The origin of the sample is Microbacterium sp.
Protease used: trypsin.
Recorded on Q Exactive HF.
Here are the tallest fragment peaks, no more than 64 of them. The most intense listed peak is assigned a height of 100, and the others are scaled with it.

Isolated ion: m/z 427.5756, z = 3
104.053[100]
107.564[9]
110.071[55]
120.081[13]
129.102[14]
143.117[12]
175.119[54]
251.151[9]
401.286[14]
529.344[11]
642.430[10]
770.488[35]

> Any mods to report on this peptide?
Modifications to report: none.

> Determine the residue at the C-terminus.
Residue: arginine (R).

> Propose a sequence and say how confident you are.
1) MELHQLQILR (confidence 99%)

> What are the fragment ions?
104.05: immonium M; 110.07: immonium H; 175.12: y1; 251.15: int LH; 401.29: y3; 529.34: y4; 642.43: y5; 770.49: y6

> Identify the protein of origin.
LysR family transcriptional regulator (F6W70_09930, A0AAD3X7X8, Microbacterium maritypicum), residues 1 to 10; it is shared, with other genes numbering 1.

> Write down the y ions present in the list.
y1, y3, y4, y5 and y6.

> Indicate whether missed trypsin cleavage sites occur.
No missed cleavages.

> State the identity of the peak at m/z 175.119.
What appears at m/z 175.119 is y1, namely the last residue (R), charge 1+.